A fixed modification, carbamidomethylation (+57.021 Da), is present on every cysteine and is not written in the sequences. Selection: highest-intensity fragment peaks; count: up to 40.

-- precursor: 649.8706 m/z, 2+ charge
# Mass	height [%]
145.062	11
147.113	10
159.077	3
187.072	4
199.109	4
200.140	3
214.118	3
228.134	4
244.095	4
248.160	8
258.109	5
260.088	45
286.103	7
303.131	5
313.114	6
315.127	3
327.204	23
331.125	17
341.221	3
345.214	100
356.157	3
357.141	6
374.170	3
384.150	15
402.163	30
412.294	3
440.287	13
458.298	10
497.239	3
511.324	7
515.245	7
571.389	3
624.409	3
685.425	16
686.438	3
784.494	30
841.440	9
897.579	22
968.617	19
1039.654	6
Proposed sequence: SGDAAIVNLIPTK (prob. 0.99)
Modifications: none; Molecular formula: C57H99N15O19; Cleavages seen: 10 of 12; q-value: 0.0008; Precursor neutral mass: 1297.727 Da; Stretches of unproven order: S1-G2, N8-L9
Marked peaks: {"145.062": "b2", "147.113": "y1", "159.077": "internal DA-CO", "187.072": "internal DA", "199.109": "internal PT", "200.140": "internal NL-CO", "214.118": "internal VN", "228.134": "internal NL", "244.095": "internal GDA", "248.160": "y2", "258.109": "internal DAA", "260.088": "b3", "303.131": "a4", "313.114": "b4-H2O", "327.204": "y3-H2O", "331.125": "b4", "341.221": "internal NLI", "345.214": "y3", "374.170": "a5", "384.150": "b5-H2O", "402.163": "b5", "440.287": "y4-H2O", "458.298": "y4", "497.239": "b6-H2O", "511.324": "y10-H2O^2", "515.245": "b6", "685.425": "y6", "784.494": "y7", "841.440": "b9", "897.579": "y8", "968.617": "y9", "1039.654": "y10"}

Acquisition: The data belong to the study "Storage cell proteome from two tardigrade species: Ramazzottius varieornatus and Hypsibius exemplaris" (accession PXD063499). Organisms in this study: Ramazzottius varieornatus and Hypsibius exemplaris. The sample: material: storage cells; treatment: starved 48 h. Cleavage enzyme: trypsin. Fragment spectra were generated by HCD and measured on Orbitrap Exploris 480.